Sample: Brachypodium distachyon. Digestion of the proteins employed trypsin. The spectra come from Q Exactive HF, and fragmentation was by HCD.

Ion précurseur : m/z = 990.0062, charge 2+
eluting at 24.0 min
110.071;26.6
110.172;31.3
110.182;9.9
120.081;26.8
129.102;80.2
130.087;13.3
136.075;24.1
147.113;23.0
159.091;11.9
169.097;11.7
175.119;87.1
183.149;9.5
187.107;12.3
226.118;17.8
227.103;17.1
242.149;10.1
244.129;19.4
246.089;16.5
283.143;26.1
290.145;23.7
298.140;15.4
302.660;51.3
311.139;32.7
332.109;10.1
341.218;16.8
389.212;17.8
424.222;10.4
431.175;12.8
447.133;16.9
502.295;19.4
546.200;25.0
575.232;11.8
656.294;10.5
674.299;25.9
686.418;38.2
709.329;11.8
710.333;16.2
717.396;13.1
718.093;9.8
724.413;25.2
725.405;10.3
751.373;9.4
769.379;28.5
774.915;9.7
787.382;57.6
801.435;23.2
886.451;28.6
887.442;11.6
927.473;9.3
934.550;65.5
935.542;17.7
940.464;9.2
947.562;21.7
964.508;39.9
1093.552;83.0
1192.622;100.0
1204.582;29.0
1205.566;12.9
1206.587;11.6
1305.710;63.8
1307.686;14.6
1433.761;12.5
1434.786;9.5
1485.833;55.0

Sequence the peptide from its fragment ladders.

Neutral precursor mass: 1977.998 Da, from m/z 990.0062 at charge 2+.

From the C-terminus, the y series, with water plus one proton (19.018) as its origin:
y1 175.119: +156.101 = R
y2 290.145: +115.026 = D
y3 389.212: +99.067 = V
y4 502.295: +113.083 = L/I
y6 686.418: +184.123 = a gap that could be A + L/I
y7 801.435: +115.017 = D
y8 964.508: +163.073 = Y
y9 1093.552: +129.044 = E
y10 1192.622: +99.070 = V
y11 1305.710: +113.088 = L/I
The gap from the last y ion to the whole peptide (MH+) is 673.30, which corresponds to residues not identified by this step

b ions in order from the N-terminus, measured from a proton (1.007):
b2 187.107: +186.100 = a gap that could be S + V
b4 431.175: +244.068 = a gap that could be D + E
b5 546.200: +115.025 = D
b6 674.299: +128.099 = K
b7 787.382: +113.083 = L/I
b8 886.451: +99.069 = V

Reading, N- to C-terminus: [186.100 Da][244.068 Da]DKLVEYD[184.123 Da]LVDR (unresolved stretches are given as masses). Leu and Ile weigh the same, so both are written L.

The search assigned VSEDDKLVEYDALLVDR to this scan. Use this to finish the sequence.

VS accounts for the 186.100 gap (calc. 186.100).
ED accounts for the 244.068 gap (calc. 244.070).
AL accounts for the 184.123 gap (calc. 184.121).
Calculated mass 1977.990 Da; observed 1977.998 Da.

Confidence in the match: high
Annotation: 136.075 imm(Y); 169.097 b2-H2O; 175.119 y1; 187.107 b2; 244.129 int(DK); 290.145 y2; 298.140 b3-H2O; 332.109 int(SED); 389.212 y3; 431.175 b4; 447.133 int(SEDD); 502.295 y4; 546.200 b5; 656.294 b6-H2O; 674.299 b6; 686.418 y6; 717.396 y12++; 769.379 b7-H2O; 774.915 y13++; 787.382 b7; 801.435 y7; 886.451 b8; 940.464 y16++; 964.508 y8; 1093.552 y9; 1192.622 y10; 1305.710 y11